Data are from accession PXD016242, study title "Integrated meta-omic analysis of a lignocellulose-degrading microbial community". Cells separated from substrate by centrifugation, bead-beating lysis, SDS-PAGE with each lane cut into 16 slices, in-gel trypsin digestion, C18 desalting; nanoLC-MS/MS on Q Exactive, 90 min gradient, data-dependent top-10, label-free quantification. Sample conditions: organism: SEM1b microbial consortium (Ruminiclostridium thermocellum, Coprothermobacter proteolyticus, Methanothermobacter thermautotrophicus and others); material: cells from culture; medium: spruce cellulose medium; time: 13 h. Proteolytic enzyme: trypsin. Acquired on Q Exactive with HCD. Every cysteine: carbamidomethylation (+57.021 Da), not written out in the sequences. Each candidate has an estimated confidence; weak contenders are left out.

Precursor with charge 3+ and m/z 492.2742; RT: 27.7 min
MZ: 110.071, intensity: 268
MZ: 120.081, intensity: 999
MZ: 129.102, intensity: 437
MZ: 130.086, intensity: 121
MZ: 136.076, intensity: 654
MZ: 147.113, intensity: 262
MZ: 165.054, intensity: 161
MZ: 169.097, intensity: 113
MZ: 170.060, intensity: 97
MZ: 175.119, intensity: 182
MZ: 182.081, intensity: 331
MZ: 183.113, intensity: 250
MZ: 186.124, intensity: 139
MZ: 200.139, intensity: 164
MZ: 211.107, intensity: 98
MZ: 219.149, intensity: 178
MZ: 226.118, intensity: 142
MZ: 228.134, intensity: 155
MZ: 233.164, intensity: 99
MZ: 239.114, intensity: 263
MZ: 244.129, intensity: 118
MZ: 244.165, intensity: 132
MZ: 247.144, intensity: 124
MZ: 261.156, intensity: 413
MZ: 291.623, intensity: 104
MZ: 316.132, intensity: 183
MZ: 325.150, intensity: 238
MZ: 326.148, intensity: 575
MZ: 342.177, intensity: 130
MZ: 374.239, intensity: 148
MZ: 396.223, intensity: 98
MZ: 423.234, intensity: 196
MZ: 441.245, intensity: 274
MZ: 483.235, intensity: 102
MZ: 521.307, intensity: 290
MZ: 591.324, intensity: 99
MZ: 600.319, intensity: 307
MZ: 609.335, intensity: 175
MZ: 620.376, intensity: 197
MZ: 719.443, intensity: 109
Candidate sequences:
  QVNVPAM[+15.9949]VVFINK (prob. 99%)
Modifications: oxidation on M7
Monoisotopic mass: 1473.8014 Da
Precursor mass error: -0.4 ppm
Explained intensity: 57%
Cleavages seen: 10 of 12
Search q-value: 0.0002
From protein: Elongation factor Tu (tuf, B5Y989)
Precursor neutral mass: 1473.801 Da
Order not shown by the fragments: Q1-V2, P5-A6
Assignments: 120.081 -> immonium F, 129.102 -> y1-H2O, 130.086 -> y1-NH3, 147.113 -> y1, 169.097 -> PA internal, 200.139 -> a2, 211.107 -> b2-NH3, 219.149 -> VF-CO internal, 228.134 -> b2, 244.129 -> y2-NH3, 247.144 -> VF internal, 261.156 -> y2, 316.132 -> PAM[+15.9949] internal, 325.150 -> b3-NH3, 342.177 -> b3, 374.239 -> y3, 423.234 -> b4-H2O, 441.245 -> b4, 521.307 -> y4, 591.324 -> b6-H2O, 609.335 -> b6, 620.376 -> y5, 719.443 -> y6